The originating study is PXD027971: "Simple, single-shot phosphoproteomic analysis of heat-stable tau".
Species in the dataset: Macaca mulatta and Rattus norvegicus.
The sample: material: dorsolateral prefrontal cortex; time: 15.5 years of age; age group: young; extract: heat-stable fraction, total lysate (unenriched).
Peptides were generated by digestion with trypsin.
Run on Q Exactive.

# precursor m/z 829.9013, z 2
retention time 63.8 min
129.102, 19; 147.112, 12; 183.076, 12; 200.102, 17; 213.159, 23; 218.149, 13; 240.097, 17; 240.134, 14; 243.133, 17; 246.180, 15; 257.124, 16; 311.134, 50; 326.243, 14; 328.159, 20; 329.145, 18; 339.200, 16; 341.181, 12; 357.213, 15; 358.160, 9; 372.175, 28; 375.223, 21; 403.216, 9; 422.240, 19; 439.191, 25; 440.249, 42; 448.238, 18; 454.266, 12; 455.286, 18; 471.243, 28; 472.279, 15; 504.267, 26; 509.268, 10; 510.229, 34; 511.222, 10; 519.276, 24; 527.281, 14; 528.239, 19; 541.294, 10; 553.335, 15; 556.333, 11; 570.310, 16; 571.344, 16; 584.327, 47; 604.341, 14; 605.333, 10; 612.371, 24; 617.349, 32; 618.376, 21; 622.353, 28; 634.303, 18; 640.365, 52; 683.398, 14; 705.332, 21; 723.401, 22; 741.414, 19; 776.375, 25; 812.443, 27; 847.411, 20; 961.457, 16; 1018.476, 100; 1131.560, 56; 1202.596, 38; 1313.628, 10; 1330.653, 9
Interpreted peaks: y1 = 147.112, y2 = 218.149, y4 = 448.238, y5 = 519.276, y6 = 634.303, y7 = 705.332, y8 = 776.375, y9 = 847.411, y10 = 961.457, y11 = 1018.476, y12 = 1131.560, y13 = 1202.596, y14 = 1330.653, b3 = 329.145, b5 = 528.239, y1-H2O = 129.102, y14-NH3 = 1313.628, b2-H2O = 183.076, b3-H2O = 311.134, b4-H2O = 439.191, b5-H2O = 510.229, internal NAA = 257.124, internal AQQ = 328.159
Ranking: {"EAQQALGNAAADATEAK": "99%"}
Chemical formula: C67H111N21O28
Calculated mass: 1657.7907 Da
Intensity explained: 43%
Bonds covered: 13 of 16
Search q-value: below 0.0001
Measured neutral mass: 1657.788 Da
Residues the ladder does not order: E1-Q3, T14-E15